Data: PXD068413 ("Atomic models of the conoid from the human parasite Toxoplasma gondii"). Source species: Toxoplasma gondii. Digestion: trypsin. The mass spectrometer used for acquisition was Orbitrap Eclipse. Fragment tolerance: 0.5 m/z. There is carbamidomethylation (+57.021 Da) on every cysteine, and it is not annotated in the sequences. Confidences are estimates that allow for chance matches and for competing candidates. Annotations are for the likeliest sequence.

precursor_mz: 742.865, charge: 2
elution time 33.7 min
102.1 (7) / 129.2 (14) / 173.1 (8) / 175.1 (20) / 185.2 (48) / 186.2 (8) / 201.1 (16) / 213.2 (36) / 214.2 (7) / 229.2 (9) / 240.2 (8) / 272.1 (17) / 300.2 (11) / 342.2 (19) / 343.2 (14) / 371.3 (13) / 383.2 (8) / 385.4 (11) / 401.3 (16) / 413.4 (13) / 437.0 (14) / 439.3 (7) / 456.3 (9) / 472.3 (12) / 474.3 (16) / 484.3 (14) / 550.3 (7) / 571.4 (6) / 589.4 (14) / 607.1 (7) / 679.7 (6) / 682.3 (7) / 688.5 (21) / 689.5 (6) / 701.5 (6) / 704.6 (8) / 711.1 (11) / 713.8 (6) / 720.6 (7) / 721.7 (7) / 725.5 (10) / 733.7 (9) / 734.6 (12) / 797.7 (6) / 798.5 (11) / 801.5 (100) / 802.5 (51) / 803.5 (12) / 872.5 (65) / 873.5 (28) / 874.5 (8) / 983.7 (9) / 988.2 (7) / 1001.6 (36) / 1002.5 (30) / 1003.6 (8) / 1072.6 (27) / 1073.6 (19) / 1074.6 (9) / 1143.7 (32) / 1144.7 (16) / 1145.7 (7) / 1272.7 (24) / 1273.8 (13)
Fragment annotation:
y1	175.1
y4	474.3
y5	589.4
y6	704.6
y7	801.5
y7++	401.3
y8	872.5
y8++	437.0
y9	1001.6
y10	1072.6
y11	1143.7
y12	1272.7
b2	213.2
b3	342.2
b4	413.4
b5	484.3
y5-H2O	571.4
a2	185.2
a4	385.4
a5 or y4-H2O	456.3
prec-H2O++	733.7
y7 isotope	802.5
y8 isotope	873.5
y10 isotope	1073.6
y11 isotope	1144.7
y12 isotope	1273.8
Rank 1: IVEAAEAPDDEAVR
How sure: 0.99
Other candidates: none in contention
PTMs: none | Intensity explained: 64% | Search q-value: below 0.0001 | Protein match: G-patch domain-containing protein (TGME49_214820, A0A125YSV9) | Residues: 397-410 | Stretches of unproven order: I1-V2, E11-V13